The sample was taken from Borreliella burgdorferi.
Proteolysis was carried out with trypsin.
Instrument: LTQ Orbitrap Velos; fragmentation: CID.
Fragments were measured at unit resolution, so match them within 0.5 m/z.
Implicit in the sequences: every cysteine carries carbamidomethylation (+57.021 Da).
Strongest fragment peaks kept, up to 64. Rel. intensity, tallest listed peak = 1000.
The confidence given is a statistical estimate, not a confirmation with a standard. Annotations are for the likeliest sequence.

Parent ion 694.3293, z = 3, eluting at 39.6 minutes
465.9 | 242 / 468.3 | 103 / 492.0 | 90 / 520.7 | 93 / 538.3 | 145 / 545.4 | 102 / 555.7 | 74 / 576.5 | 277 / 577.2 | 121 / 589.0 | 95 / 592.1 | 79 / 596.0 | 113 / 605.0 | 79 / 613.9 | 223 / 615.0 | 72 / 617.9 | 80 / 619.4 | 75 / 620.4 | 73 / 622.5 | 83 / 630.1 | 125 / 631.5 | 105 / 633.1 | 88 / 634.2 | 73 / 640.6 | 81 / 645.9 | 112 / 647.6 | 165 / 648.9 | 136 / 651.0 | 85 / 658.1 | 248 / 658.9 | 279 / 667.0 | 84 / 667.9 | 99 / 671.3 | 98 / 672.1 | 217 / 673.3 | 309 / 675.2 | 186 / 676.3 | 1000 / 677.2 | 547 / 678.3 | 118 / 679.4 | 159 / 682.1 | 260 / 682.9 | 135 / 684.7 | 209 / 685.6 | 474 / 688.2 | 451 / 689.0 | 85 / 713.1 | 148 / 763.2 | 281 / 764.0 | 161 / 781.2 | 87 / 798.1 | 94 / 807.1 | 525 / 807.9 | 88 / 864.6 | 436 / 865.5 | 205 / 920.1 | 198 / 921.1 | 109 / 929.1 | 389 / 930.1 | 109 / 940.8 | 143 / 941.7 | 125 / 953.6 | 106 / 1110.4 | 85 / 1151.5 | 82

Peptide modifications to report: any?
Yes. What should be reported: cyclisation to pyroglutamate on the N-terminus.

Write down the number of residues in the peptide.
The peptide has 17 residues.

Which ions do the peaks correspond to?
545.4 y4
673.3 y5
605.0 y9^2+
713.1 y11^2+
807.1 y13^2+
864.6 y14^2+
929.1 y15^2+
1151.5 b10
576.5 b10^2+
640.6 b11^2+
538.3 b5-18 or y13^3+

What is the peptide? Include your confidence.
{"[Gln->pyro-Glu]-QIEDSTSEYDKEKLQER": "99%"}

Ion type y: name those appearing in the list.
y4, y5, y9, y11, y13, y14 and y15.

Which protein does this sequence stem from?
Chaperonin GroEL (groEL, P0C923), residues 350 to 366.

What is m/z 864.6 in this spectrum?
The ion y14^2+ accounts for m/z 864.6: the last 14 residues (DSTSEYDKEKLQER), charge 2+.

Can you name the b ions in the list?
b10 and b11.